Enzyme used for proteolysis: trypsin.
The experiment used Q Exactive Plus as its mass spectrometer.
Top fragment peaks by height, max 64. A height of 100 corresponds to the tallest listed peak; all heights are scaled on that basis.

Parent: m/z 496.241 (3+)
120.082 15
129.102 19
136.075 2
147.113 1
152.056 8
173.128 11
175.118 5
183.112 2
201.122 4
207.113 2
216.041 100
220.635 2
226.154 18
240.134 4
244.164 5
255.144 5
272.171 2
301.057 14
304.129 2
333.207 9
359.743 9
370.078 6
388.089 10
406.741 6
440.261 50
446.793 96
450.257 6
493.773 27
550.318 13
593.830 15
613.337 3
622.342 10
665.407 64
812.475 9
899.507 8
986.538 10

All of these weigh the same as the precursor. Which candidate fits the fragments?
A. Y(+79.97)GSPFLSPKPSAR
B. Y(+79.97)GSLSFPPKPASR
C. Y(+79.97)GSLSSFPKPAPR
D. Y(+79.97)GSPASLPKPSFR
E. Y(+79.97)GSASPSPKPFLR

Best fit: C

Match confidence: firm
Annotation:
120.08  imm F
136.08  imm Y
173.13  internal-SL-CO
175.12  y1+
183.11  internal-SL-H2O
201.12  internal-SL
216.04  a1+
220.64  y4++
226.15  internal-PK
255.14  y2-NH3+
272.17  y2+
301.06  b2+
333.21  y6++
370.08  b3-H2O+
388.09  b3+
406.74  y7++
440.26  y4+
450.26  y8++
493.77  y9++
550.32  y10++
593.83  y11++
613.34  y12-H2O++
622.34  y12++
665.41  y6+
812.48  y7+
899.51  y8+
986.54  y9+